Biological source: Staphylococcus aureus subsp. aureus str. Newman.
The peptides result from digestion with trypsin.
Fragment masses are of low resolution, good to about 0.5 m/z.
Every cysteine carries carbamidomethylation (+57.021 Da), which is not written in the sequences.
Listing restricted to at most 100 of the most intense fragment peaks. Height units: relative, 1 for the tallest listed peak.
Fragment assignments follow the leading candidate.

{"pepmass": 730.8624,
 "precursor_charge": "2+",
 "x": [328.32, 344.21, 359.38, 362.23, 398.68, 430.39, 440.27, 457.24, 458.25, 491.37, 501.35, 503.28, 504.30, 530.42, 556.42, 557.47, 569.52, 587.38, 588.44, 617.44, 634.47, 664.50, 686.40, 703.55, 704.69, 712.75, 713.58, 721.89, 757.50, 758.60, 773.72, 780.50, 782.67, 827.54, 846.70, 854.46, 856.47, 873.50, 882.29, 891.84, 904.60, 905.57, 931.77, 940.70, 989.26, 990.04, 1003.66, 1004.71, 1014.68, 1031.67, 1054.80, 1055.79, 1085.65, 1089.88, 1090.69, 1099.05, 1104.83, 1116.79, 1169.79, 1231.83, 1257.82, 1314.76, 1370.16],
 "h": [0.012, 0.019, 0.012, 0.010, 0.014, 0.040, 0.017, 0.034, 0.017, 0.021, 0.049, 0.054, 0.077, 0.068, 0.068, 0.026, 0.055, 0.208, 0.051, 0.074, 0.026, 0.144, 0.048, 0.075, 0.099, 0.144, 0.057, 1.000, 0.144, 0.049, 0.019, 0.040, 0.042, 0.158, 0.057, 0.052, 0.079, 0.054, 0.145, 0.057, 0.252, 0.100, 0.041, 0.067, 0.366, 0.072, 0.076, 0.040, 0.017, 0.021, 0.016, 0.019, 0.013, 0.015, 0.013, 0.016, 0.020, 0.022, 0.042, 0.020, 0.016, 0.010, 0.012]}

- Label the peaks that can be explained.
  430.39 is y4, 501.35 is y5 +A, 664.50 is y6 +Y, 827.54 is y7 +Y, 940.70 is y8 +L, 1169.79 is y10 +ND, 634.47 is b5, 1031.67 is b8 +YYA, 503.28 is b4-H2O, 504.30 is b4-NH3, 617.44 is b5-NH3, 780.50 is b6-NH3, 721.89 is precursor-H2O^2

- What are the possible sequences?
  QYNDLYYAALAR - 99%

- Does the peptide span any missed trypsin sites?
  No, none.

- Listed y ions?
  y4, y5, y6, y7, y8 and y10.